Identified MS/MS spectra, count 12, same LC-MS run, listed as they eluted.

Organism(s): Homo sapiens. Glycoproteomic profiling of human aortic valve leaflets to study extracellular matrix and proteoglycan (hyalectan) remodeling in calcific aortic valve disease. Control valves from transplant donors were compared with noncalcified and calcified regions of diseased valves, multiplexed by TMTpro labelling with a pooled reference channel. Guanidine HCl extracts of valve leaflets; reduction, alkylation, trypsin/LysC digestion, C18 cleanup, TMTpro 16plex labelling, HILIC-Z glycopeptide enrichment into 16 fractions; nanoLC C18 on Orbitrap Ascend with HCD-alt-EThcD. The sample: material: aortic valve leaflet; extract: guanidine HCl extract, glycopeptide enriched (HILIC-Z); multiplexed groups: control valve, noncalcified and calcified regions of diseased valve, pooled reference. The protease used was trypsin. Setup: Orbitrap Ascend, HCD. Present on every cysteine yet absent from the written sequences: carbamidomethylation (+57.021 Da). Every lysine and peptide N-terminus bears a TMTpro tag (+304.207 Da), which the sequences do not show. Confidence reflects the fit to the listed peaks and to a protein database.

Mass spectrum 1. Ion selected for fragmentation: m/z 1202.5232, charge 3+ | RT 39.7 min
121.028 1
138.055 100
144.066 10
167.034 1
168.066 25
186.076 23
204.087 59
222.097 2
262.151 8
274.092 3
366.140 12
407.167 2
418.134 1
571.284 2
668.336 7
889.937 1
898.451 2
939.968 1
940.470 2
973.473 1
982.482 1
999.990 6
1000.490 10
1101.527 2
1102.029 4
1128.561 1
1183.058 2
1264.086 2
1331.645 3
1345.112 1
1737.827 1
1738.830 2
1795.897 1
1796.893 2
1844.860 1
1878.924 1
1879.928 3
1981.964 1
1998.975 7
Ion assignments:
y2 +SR: 262.15
y5 +PPD: 571.28
y6 +P: 668.34
y9 +TGF: 973.47
y10 +Q: 1101.53
b7: 1128.56
ox HexNAc fragment: 138.06
ox HexNAc fragment: 144.07
ox HexNAc-2H2O: 168.07
ox HexNAc-H2O: 186.08
ox HexNAc: 204.09
ox HexHexNAc: 366.14
Y0++: 898.45
Y1++: 999.99
Y0: 1795.90
Y1: 1998.98
Y1++ M+1: 1000.49
Y0 M+1: 1796.89
ID: FENQTGFPPPDSR carrying about 1810 Da of N-glycan of unsettled composition
Probability: 90%

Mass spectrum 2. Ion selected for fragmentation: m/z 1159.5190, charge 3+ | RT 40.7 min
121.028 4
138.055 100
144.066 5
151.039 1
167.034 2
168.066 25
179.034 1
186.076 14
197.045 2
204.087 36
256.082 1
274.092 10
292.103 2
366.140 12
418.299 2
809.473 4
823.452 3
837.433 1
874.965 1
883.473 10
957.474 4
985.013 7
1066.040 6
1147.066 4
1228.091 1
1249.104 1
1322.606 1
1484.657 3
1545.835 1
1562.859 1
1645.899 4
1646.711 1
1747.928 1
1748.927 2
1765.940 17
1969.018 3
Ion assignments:
b1 +L: 418.30
b4 +YLD: 809.47
ox HexNAc fragment: 138.06
ox HexNAc fragment: 144.07
ox HexNAc-2H2O: 168.07
ox HexNAc-H2O: 186.08
ox HexNAc: 204.09
ox NeuAc-H2O: 274.09
ox NeuAc: 292.10
ox HexHexNAc: 366.14
Y1++: 883.47
Y2++: 985.01
Y3++: 1066.04
Y4++: 1147.07
Y5++: 1228.09
Y0: 1562.86
Y1: 1765.94
Y2: 1969.02
ID: LYLDHNN(+1913.68)LTR
Probability: 90%
Bonds covered: 2 of 9
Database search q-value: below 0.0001
Protein: Fibromodulin (FMOD, Q06828)

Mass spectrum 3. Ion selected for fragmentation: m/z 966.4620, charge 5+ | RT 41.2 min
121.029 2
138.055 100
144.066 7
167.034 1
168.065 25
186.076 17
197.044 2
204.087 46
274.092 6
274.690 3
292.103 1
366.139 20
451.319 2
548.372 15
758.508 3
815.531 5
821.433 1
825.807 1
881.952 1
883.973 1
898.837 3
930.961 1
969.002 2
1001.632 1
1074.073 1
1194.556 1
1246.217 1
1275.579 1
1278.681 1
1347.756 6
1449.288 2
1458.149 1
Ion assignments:
y1 +K: 451.32
y2 +P: 548.37
y2++: 274.69
y4 +PL: 758.51
y5 +G: 815.53
y7 +SV: 1001.63
ox HexNAc fragment: 138.06
ox HexNAc fragment: 144.07
ox HexNAc-2H2O: 168.07
ox HexNAc-H2O: 186.08
ox HexNAc: 204.09
ox HexHexNAc: 366.14
Y1+++: 898.84
Y0++: 1246.22
Y1++: 1347.76
Y2++: 1449.29
ID: LHINHNNLTESVGPLPK carrying about 2337 Da of N-glycan of unsettled composition
Probability: 90%

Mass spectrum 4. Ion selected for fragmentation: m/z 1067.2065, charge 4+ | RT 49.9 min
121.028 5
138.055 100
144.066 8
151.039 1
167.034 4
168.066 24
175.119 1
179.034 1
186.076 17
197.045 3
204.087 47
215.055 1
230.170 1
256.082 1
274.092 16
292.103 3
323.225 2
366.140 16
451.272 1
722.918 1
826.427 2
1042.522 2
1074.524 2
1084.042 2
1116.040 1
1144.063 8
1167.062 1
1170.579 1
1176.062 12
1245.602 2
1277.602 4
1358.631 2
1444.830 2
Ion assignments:
y1 +R: 175.12
b5: 826.43
b8 +CAL: 1170.58
y9-NH3: 1074.52
ox HexNAc fragment: 138.06
ox HexNAc fragment: 144.07
ox HexNAc-2H2O: 168.07
ox HexNAc-H2O: 186.08
ox HexNAc: 204.09
ox NeuAc-H2O: 274.09
ox NeuAc: 292.10
ox HexHexNAc: 366.14
Y1++: 1176.06
Y2++: 1277.60
Y3++: 1358.63
ID: GTFTDCALAN(+2116.76)M(+15.99)TEQIR with an M+1 precursor
Probability: 90%
Bonds covered: 3 of 15
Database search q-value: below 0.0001
Protein: Collagen alpha-2(VI) chain (COL6A2, P12110)

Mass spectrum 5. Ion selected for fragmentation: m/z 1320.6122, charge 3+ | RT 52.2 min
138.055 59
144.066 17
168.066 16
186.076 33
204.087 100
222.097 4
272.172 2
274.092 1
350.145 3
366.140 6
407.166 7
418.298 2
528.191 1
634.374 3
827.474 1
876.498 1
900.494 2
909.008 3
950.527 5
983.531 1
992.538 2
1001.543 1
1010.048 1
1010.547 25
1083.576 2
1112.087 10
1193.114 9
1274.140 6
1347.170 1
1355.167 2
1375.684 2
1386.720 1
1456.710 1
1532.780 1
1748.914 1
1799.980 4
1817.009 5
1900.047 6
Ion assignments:
y2 +PR: 272.17
y8: 827.47
b1 +I: 418.30
b3 +TD: 634.37
b5 +IE: 876.50
ox HexNAc fragment: 138.06
ox HexNAc fragment: 144.07
ox HexNAc-2H2O: 168.07
ox HexNAc-H2O: 186.08
ox HexNAc: 204.09
ox HexHexNAc: 366.14
ox Hex2HexNAc: 528.19
Y0++: 909.01
Y1++: 1010.55
Y1+Fuc++: 1083.58
Y2++: 1112.09
Y3++: 1193.11
Y4++: 1274.14
Y5++: 1355.17
Y0: 1817.01
ID: ITDIENGSLANIPR with an N-glycan of about 2143 Da, composition not settled
Probability: 90%

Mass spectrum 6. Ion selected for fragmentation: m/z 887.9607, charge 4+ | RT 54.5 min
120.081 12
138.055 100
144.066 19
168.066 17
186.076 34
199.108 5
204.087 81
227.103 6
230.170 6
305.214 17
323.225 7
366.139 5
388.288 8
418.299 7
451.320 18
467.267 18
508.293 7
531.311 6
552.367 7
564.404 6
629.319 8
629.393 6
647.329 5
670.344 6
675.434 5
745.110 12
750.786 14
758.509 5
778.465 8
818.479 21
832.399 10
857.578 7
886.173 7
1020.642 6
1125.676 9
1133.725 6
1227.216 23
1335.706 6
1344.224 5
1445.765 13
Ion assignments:
y1 +K: 451.32
y2 +T: 552.37
y11+++: 531.31
b1 +L: 418.30
b4 +LQV: 758.51
b5 +V: 857.58
b6 +Y: 1020.64
b7 +L: 1133.73
ox HexNAc fragment: 138.06
ox HexNAc fragment: 144.07
ox HexNAc-2H2O: 168.07
ox HexNAc-H2O: 186.08
ox HexNAc: 204.09
ox HexHexNAc: 366.14
Y0+++: 750.79
Y1+++: 818.48
Y2+++: 886.17
Y0++: 1125.68
Y1++: 1227.22
tag ion: 305.21
ID: LLQVVYLHSNN(+1298.48)ITK
Probability: 90%
Bonds covered: 8 of 13
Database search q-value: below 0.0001
Protein: Biglycan (BGN, P21810)

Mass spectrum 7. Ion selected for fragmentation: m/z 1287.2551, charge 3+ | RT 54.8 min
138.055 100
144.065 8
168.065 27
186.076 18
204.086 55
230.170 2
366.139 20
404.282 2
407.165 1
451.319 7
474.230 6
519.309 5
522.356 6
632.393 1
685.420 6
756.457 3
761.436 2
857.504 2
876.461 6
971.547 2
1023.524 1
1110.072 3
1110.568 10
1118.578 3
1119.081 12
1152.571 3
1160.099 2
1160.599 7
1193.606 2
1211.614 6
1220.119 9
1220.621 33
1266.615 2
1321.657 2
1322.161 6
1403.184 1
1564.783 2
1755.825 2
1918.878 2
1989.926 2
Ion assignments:
y1 +K: 451.32
y2 +A: 522.36
y3 +Y: 685.42
y4 +A: 756.46
y5 +T: 857.50
y6 +N: 971.55
b1 +V: 404.28
b2 +D: 519.31
b3 +L: 632.39
b4 +E: 761.44
b5 +D: 876.46
b6 +F: 1023.52
b7 +E: 1152.57
b8 +N: 1266.62
ox HexNAc fragment: 138.06
ox HexNAc fragment: 144.07
ox HexNAc-2H2O: 168.07
ox HexNAc-H2O: 186.08
ox HexNAc: 204.09
ox HexHexNAc: 366.14
Y0++: 1119.08
Y1++: 1220.62
Y2++: 1322.16
Y3++: 1403.18
ID: VDLEDFEN(+1622.58)NTAYAK
Probability: 90%
Bonds covered: 13 of 13
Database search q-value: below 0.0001
Protein: Microfibril-associated glycoprotein 4 (MFAP4, P55083)

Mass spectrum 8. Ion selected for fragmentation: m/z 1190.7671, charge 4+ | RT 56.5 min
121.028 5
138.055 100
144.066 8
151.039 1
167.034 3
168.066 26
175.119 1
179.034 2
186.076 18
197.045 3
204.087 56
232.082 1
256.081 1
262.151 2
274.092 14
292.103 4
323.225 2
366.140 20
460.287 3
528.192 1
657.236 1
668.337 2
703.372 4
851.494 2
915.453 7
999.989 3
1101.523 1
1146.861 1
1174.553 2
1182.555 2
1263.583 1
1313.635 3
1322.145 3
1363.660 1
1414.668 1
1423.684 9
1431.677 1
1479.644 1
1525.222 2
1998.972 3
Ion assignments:
y1 +R: 175.12
y4 +TAI: 460.29
y6 +QD: 703.37
y8 +PD: 915.45
y10 +CV: 1174.55
y13 +SSM: 1479.64
b5: 851.49
ox HexNAc fragment: 138.06
ox HexNAc fragment: 144.07
ox HexNAc-2H2O: 168.07
ox HexNAc-H2O: 186.08
ox HexNAc: 204.09
ox NeuAc-H2O: 274.09
ox NeuAc: 292.10
ox HexHexNAc: 366.14
ox Hex2HexNAc: 528.19
ox HexHexNAcNeuAc: 657.24
Y0++: 1322.15
Y1++: 1423.68
Y2++: 1525.22
ID: GLTFQQN(+2116.76)ASSMCVPDQDTAIR
Probability: 90%
Bonds covered: 7 of 20
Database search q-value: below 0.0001

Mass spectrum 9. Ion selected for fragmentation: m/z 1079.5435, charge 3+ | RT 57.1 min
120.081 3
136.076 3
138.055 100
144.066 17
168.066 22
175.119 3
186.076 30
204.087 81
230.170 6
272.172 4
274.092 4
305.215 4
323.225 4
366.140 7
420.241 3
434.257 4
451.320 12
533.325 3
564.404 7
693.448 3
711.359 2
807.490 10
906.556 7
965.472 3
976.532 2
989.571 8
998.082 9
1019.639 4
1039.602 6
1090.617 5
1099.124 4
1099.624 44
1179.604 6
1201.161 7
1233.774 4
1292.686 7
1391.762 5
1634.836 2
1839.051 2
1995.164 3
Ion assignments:
y1 +K: 451.32
y2 +L: 564.40
y3 +E: 693.45
y4 +N: 807.49
y5 +V: 906.56
y6 +L: 1019.64
y8 +TL: 1233.77
b1 +E: 434.26
b2 +V: 533.33
b6: 976.53
ox HexNAc fragment: 138.06
ox HexNAc fragment: 144.07
ox HexNAc-2H2O: 168.07
ox HexNAc-H2O: 186.08
ox HexNAc: 204.09
ox HexHexNAc: 366.14
Y0++: 998.08
Y1++: 1099.62
Y2++: 1201.16
Y0: 1995.16
tag ion: 305.22
ID: EVNDTLLVNELK with an N-glycan of about 1241 Da, composition not settled
Probability: 90%

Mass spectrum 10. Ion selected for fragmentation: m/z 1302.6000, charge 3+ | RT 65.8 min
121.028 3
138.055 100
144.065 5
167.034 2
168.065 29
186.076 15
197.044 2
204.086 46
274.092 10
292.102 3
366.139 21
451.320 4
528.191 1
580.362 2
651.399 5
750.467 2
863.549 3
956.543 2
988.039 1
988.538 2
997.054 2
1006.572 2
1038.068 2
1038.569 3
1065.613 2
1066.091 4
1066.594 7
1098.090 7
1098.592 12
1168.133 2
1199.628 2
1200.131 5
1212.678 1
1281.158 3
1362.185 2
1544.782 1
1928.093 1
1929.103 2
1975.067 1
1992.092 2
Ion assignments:
y1 +K: 451.32
y2 +E: 580.36
y3 +A: 651.40
y4 +V: 750.47
y5 +L: 863.55
y7 +SD: 1065.61
y8 +F: 1212.68
ox HexNAc fragment: 138.06
ox HexNAc fragment: 144.07
ox HexNAc-2H2O: 168.07
ox HexNAc-H2O: 186.08
ox HexNAc: 204.09
ox NeuAc-H2O: 274.09
ox NeuAc: 292.10
ox HexHexNAc: 366.14
ox Hex2HexNAc: 528.19
Y1++: 1098.09
Y2++: 1199.63
Y0: 1992.09
Y1++ M+1: 1098.59
Y2++ M+1: 1200.13
ID: N(+1913.68)M(+15.99)TLFSDLVAEK
Probability: 90%
Bonds covered: 7 of 11
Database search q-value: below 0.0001
Protein: Collagen alpha-2(VI) chain (COL6A2, P12110)

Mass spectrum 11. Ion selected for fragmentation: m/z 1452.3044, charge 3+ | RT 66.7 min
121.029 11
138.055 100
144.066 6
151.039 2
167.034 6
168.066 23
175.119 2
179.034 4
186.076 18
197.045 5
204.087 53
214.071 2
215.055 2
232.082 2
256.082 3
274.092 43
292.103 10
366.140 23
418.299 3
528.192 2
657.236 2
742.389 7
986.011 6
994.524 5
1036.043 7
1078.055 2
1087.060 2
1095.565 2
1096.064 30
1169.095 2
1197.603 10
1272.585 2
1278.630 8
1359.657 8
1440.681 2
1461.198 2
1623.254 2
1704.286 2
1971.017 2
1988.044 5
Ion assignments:
y1 +R: 175.12
y5: 742.39
y10: 1272.59
b1 +L: 418.30
ox HexNAc fragment: 138.06
ox HexNAc fragment: 144.07
ox HexNAc-2H2O: 168.07
ox HexNAc-H2O: 186.08
ox HexNAc: 204.09
ox NeuAc-H2O: 274.09
ox NeuAc: 292.10
ox HexHexNAc: 366.14
ox Hex2HexNAc: 528.19
ox HexHexNAcNeuAc: 657.24
Y0++: 994.52
Y1++: 1096.06
Y2++: 1197.60
Y3++: 1278.63
Y4++: 1359.66
Y5++: 1440.68
Y0: 1988.04
ID: LANLTQGEDQYYLR plus an N-glycan near 2367 Da; its composition is open
Probability: 90%

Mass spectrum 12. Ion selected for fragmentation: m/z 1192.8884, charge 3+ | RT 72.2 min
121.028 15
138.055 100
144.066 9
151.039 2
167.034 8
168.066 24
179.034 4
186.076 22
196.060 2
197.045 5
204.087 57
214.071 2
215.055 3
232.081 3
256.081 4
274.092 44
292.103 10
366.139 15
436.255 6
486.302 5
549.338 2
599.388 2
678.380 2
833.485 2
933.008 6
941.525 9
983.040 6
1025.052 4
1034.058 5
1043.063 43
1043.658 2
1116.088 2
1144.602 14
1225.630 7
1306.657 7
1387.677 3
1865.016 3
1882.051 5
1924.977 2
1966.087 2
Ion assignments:
y4: 486.30
y5 +L: 599.39
y7 +SF: 833.49
b1 +M: 436.26
b2 +I: 549.34
b3 +E: 678.38
ox HexNAc fragment: 138.06
ox HexNAc fragment: 144.07
ox HexNAc-2H2O: 168.07
ox HexNAc-H2O: 186.08
ox HexNAc: 204.09
ox NeuAc-H2O: 274.09
ox NeuAc: 292.10
ox HexHexNAc: 366.14
Y0++: 941.53
Y1++: 1043.06
Y1+Fuc++: 1116.09
Y2++: 1144.60
Y3++: 1225.63
Y4++: 1306.66
Y5++: 1387.68
Y0: 1882.05
ID: MIEN(+1694.60)GSLSFLPTLR
Probability: 90%
Bonds covered: 6 of 13
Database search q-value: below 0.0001
Protein: Biglycan (BGN, P21810)